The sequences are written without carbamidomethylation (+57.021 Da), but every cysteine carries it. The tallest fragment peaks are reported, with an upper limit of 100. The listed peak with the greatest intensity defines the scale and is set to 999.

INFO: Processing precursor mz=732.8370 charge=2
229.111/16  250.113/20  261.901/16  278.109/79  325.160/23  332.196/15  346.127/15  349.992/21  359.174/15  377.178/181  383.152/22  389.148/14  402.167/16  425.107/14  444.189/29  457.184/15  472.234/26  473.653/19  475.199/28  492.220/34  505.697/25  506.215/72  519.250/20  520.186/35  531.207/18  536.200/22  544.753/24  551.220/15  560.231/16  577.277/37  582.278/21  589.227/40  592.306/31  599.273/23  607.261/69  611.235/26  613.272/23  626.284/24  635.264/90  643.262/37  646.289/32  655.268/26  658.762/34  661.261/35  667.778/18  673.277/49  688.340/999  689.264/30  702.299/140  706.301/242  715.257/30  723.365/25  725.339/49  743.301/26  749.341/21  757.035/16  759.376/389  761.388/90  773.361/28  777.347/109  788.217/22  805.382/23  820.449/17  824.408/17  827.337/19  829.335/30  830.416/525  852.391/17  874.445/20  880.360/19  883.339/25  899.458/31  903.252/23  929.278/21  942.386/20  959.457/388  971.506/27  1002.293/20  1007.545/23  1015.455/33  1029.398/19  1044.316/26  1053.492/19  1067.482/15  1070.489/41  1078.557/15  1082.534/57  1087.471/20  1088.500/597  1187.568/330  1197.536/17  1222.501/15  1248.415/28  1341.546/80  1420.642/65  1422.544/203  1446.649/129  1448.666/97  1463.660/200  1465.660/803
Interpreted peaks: 278.109 = b2+, 332.196 = y3+, 359.174 = b3-H2O+, 377.178 = b3+, 475.199 = y4-NH3+, 492.220 = y4+, 544.753 = y10++, 635.264 = b5+, 688.340 = y6+, 706.301 = b6+, 749.341 = a7+, 759.376 = y7+, 777.347 = b7+, 830.416 = y8+, 959.457 = y9+, 1070.489 = y10-H2O+, 1088.500 = y10+, 1187.568 = y11+
Peptide call: NYVEEAAPVCNAK, probability 99%
Mods: only the fixed ones
Molecular formula: C62H97N17O22S
Calculated monoisotopic mass: 1463.6715 Da
Precursor mass error: -8.2 ppm
Protein match: Actin cytoskeleton-regulatory complex protein SLA1 (PDIGIT_LOCUS5138, A0A9W4XHH1)
Measured neutral mass: 1463.659 Da

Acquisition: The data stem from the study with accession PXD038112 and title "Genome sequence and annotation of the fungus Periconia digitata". Sample organism: Periconia digitata. Sample conditions: strain: Y3 (CNCM I-4278); material: mycelium. For digestion, trypsin was used. Mass spectrometer used: timsTOF Pro.